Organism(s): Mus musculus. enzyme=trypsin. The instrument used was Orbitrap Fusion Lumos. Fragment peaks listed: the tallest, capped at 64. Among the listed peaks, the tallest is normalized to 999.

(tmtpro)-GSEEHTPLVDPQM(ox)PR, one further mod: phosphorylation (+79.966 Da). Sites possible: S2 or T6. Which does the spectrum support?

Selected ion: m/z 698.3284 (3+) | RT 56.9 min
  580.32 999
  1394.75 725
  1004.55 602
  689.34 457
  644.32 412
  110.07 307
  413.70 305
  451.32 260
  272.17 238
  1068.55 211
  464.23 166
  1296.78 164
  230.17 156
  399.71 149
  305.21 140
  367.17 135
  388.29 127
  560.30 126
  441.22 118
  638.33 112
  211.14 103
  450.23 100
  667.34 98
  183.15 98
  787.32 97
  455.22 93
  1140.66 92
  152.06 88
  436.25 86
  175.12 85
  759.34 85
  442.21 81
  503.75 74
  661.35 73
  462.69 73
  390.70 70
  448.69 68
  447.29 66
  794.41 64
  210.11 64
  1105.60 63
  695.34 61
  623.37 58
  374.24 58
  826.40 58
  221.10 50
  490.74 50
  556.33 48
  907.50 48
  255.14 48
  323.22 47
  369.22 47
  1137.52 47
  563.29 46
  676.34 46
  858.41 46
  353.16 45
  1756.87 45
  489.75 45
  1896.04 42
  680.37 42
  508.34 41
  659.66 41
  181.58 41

The modification resides on S2; written in full, (tmtpro)-GS(ph)EEHTPLVDPQM(ox)PR. The ions b5 2+ at 462.69 and b4 at 787.32 fit S2 and not T6.

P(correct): 0.98
Marked peaks: immonium H 110.07, y1 175.12, y3 2+ 210.11, y2-NH3 255.14, y2 272.17, cleaved tag 305.21, b5-H3PO4 2+ 413.70, b5 2+ 462.69, b6-H3PO4 2+ 464.23, b3-H3PO4 560.30, y5-CH4SO 580.32, y5 644.32, b10-H3PO4 2+ 676.34, b4-H3PO4 689.34, y6-CH4SO 695.34, y6 759.34, b4 787.32, y7-CH4SO 794.41, b5-H3PO4 826.40, y7 858.41, y8-CH4SO 907.50, y9-CH4SO 1004.55, y9 1068.55, y10-CH4SO 1105.60